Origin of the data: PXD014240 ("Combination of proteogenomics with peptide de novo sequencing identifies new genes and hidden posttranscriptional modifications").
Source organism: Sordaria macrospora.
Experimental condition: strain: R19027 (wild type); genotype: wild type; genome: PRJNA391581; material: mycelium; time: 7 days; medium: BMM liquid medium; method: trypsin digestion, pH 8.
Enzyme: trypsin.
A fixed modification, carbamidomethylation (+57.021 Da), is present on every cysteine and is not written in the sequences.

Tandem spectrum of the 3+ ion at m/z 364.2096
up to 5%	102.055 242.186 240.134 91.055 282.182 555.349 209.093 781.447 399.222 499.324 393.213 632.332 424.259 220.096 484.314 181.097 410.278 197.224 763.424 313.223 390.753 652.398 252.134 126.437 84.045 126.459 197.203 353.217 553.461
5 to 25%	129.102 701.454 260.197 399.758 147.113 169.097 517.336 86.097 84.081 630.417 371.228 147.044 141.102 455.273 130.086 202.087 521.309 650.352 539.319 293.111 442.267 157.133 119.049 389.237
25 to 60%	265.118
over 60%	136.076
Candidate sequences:
1) YEPAIKEIK: firm
Modified residues: none | Molecular formula: C51H83N11O15 | Calculated mass: 1089.6070 Da | Precursor error: -0.0 ppm | Matched intensity: 83% | Bonds covered: 7 of 8 | Protein: Uncharacterized protein (SMACR_05542, A0A8S9A1P9) | Protein positions: 174-182 | Species: Sordaria macrospora
Fragment ions:
- 147.113: y1
- 260.197: y2
- 389.237: y3
- 517.336: y4
- 630.417: y5
- 701.454: y6
- 399.758: y7²⁺
- 293.111: b2
- 129.102: y1-H2O
- 130.086: y1-NH3
- 242.186: y2-H2O
- 371.228: y3-H2O
- 499.324: y4-H2O
- 390.753: y7-H2O²⁺
- 455.273: y8-H2O²⁺
- 265.118: a2
- 141.102: PA-CO internal
- 169.097: PA internal
- 282.182: PAI internal
- 313.223: AIK internal
- 410.278: PAIK internal
- 442.267: AIKE internal
- 484.314: IKEI internal
- 539.319: PAIKE internal
- 652.398: PAIKEI internal
- 84.045: imm. E-H2O
- 84.081: imm. K-NH3
- 86.097: imm. L/I
- 102.055: imm. E
- 136.076: imm. Y